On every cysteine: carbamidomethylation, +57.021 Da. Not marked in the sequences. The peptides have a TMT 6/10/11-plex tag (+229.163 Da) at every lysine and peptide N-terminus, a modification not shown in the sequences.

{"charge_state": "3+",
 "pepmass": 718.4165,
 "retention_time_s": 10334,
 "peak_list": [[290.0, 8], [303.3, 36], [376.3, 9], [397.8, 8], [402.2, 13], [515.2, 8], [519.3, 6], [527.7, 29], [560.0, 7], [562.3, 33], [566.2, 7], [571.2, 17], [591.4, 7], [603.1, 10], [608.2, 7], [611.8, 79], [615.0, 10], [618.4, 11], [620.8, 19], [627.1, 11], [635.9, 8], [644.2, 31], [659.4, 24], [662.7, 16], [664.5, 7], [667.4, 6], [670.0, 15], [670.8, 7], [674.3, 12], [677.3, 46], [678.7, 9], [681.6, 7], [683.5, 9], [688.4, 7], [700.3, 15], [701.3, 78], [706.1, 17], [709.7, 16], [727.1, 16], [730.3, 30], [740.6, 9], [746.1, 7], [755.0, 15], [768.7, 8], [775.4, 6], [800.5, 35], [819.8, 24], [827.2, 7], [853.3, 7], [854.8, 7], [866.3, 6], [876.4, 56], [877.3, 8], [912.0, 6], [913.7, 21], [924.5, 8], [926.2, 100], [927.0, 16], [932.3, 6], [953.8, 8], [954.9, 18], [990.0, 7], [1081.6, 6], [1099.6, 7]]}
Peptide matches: {"MQAVAPNLSVLVGELVGAR": "near certain"}
Elemental formula: C92[13C]4H166N25[15N]O27S
Precursor error: +1.7 ppm
Bond coverage: 13 of 18
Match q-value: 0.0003
Protein match: Nucleolar protein 58 (PAPYR_4660, A0ABQ8URK7)
Taxon: Paratrimastix pyriformis
Observed mass: 2152.228 Da
Residues whose order the peaks leave open: M1-V4, P6-L8
Fragment matches:
303.3 y(3)
402.2 y(4)
515.2 y(5)
562.3 b(9)-H2O++
571.2 b(9)++
611.8 b(10)-H2O++
620.8 b(10)++
644.2 y(6)
659.4 b(4)
677.3 b(11)++
701.3 y(7)
727.1 b(12)++
730.3 b(5)
800.5 y(8)
819.8 b(14)++
876.4 b(15)++
913.7 y(9)
924.5 b(7)-NH3
926.2 b(16)++
954.9 b(17)++
990.0 b(18)++
1081.6 y(11)-H2O
1099.6 y(11)

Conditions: Sample source (organism): Paratrimastix pyriformis. The sample was digested using trypsin. Instrument: Orbitrap Fusion; fragmentation: CID. Fragment masses are of low resolution, good to about 0.5 m/z.